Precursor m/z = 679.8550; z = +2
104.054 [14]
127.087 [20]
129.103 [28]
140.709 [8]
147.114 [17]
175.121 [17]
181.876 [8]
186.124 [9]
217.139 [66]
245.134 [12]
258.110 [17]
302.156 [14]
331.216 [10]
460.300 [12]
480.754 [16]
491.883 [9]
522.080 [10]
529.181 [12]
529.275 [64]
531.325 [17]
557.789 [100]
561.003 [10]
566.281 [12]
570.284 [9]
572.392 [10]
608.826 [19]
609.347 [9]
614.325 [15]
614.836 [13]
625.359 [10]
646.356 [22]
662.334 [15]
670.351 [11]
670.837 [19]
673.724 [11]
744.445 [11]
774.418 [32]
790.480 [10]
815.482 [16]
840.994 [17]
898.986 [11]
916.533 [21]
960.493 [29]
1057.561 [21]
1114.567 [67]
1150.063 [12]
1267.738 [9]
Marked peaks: 147.114 [y1+ +K]; 460.300 [y4+ +QGK]; 531.325 [y5+ +A]; 646.356 [y6+ +D]; 774.418 [y7+ +Q]; 960.493 [y8+ +W]; 480.754 [y8++]; 1057.561 [y9+ +P]; 529.275 [y9++]; 1114.567 [y10+ +G]; 557.789 [y10++]; 614.325 [y11++ +L]; 245.134 [b2+ +ML]; 302.156 [b3+ +G]; 129.103 [y1-H2O+]; 217.139 [a2+]; 670.837 [precursor-H2O++]; 186.124 [internal GK]; 104.054 [imm M]
Peptide call: MLGPWQDAQGKK [0.99]
Bond coverage: 9 of 11
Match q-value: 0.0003
From protein: Riboflavin synthase (C3Y92_18085, A0A4P6HP47)
Protein positions: 192-203
Observed mass: 1357.695 Da
Order taken from the database: Q9-K11

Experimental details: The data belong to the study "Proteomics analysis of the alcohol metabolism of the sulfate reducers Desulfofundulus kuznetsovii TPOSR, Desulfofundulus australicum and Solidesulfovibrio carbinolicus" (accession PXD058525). Sample conditions: material: cells; genotype: wild type; treatment: electron donor: ethanol; dose: 20 mM; medium: sulfate basal medium with cobalt and vitamin B12; time: mid-exponential phase. Enzyme: trypsin. Spectra were recorded on Orbitrap Exploris 480 using HCD fragmentation.